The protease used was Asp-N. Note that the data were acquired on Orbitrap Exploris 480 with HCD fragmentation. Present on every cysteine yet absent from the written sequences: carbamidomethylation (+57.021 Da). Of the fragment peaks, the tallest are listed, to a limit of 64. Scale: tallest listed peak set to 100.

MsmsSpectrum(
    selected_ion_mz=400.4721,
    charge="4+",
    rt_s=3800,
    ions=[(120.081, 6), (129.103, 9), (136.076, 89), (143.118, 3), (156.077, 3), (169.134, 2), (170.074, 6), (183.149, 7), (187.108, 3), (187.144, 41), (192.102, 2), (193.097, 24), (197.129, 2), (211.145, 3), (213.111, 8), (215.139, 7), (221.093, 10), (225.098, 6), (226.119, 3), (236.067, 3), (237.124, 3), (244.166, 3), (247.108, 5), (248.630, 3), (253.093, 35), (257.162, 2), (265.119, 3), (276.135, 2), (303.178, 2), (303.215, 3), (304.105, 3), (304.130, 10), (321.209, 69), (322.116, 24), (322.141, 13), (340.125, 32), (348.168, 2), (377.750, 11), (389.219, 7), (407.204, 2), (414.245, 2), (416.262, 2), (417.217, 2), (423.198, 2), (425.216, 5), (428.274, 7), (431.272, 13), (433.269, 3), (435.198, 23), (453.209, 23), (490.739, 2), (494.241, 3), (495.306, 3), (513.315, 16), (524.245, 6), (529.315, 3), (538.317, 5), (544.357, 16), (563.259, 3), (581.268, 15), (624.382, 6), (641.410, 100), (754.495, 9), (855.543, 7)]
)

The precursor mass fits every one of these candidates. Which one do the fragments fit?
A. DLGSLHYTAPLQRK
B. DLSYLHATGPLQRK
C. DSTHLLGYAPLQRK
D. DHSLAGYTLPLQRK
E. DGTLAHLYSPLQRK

Answer: D

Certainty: 0.99
Assigned peaks:
129.103 y_1-H2O
136.076 Y immonium
183.149 internal LP-CO
187.144 internal TL-CO
193.097 internal GY-CO
197.129 internal TL-H2O
211.145 internal LP
215.139 internal TL
221.093 internal GY
225.098 a_2
237.124 internal YT-CO
247.108 internal YT-H2O
253.093 b_2
265.119 internal YT
303.215 y_2
304.130 internal GYT-H2O
321.209 y_5²⁺
322.116 b_3-H2O
322.141 internal GYT
340.125 b_3
377.750 y_6²⁺
414.245 y_3-NH3
423.198 b_8²⁺
425.216 a_4
428.274 y_7²⁺
431.272 y_3
435.198 b_4-H2O
453.209 b_4
495.306 internal PLQR
524.245 b_5
529.315 y_9-H2O²⁺
538.317 y_9²⁺
544.357 y_4
563.259 b_6-H2O
581.268 b_6
624.382 y_5-NH3
641.410 y_5
754.495 y_6
855.543 y_7